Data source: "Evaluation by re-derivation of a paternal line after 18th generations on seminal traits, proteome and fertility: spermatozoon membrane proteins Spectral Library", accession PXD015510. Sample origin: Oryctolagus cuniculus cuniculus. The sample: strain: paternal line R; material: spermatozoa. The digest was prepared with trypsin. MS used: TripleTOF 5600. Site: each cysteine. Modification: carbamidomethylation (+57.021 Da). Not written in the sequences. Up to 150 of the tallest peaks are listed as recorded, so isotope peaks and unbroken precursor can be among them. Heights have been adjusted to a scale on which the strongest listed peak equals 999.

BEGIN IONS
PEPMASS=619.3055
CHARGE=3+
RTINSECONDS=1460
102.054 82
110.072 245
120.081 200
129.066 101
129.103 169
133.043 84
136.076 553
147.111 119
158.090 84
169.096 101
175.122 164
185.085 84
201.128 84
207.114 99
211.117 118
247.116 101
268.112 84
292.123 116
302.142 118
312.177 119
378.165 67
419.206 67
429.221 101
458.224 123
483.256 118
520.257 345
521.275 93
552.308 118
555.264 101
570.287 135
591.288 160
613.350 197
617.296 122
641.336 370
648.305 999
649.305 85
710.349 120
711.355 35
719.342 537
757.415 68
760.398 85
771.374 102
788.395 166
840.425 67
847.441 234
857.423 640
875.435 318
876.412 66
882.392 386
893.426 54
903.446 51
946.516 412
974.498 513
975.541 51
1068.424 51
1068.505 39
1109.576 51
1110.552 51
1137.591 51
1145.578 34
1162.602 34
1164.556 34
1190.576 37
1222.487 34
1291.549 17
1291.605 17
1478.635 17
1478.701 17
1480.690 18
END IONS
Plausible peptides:
1) ARPASSAFSVYAGAGGSGSR 90%
PTMs: none; Molecular formula: C78H122N26O27; Calculated mass: 1854.8973 Da; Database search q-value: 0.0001; Taxon: Oryctolagus cuniculus; Measured neutral mass: 1854.895 Da; Residues the ladder does not order: A1-S6, G15-S19
Annotated peaks:
| m/z | ion |
|---|---|
| 120.081 | immonium F |
| 129.066 | int(AG) |
| 136.076 | immonium Y |
| 158.090 | y(1)-17 |
| 169.096 | int(PA) |
| 175.122 | y(1) |
| 211.117 | b(2)-17 |
| 302.142 | y(3)-17 |
| 429.221 | b(9)-18^2+ |
| 520.257 | y(6) |
| 570.287 | b(6) |
| 591.288 | y(7) |
| 641.336 | b(7) |
| 648.305 | y(8) |
| 649.305 | y(8) M+1 |
| 719.342 | y(9) |
| 771.374 | b(8)-17 |
| 788.395 | b(8) |
| 847.441 | a(9) |
| 857.423 | b(9)-18 |
| 875.435 | b(9) |
| 882.392 | y(10) |
| 974.498 | b(10) |
| 1068.505 | y(12) |
| 1109.576 | a(11) |
| 1137.591 | b(11) |
| 1190.576 | b(12)-18 |